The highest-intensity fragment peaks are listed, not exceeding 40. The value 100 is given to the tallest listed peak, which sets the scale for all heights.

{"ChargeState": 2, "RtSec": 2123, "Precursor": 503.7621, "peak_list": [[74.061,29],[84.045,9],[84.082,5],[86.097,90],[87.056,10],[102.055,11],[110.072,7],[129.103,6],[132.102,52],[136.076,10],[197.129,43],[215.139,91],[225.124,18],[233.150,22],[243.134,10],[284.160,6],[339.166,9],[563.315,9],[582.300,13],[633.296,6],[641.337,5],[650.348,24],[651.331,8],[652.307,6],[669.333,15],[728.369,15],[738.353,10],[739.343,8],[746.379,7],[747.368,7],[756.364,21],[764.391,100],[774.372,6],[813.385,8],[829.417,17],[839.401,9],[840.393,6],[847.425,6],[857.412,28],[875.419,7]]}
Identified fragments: 132.102 y1; 233.150 y2; 563.315 y5; 650.348 y6; 764.391 y7; 243.134 b2; 774.372 b7; 875.419 b8; 746.379 y7-H2O; 747.368 y7-NH3; 225.124 b2-H2O; 339.166 b3-H2O; 582.300 b5-H2O; 669.333 b6-H2O; 756.364 b7-H2O; 857.412 b8-H2O; 102.055 a1; 215.139 a2; 847.425 a8; 74.061 Imm-T; 84.045 Imm-E-H2O; 86.097 Imm-L/I; 87.056 Imm-N
Likeliest peptide: ELNSRSSTL, probability 0.99
Modifications: none
Elemental formula: C40H71N13O17
Calculated monoisotopic mass: 1005.5091 Da
Observed mass: 1005.510 Da

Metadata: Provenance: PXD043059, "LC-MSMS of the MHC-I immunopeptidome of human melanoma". The specimen is from Homo sapiens. Sample details: extract: MHC class I immunoprecipitated peptides. Sample preparation did not include digestion with a protease. Data acquired on orbitrap.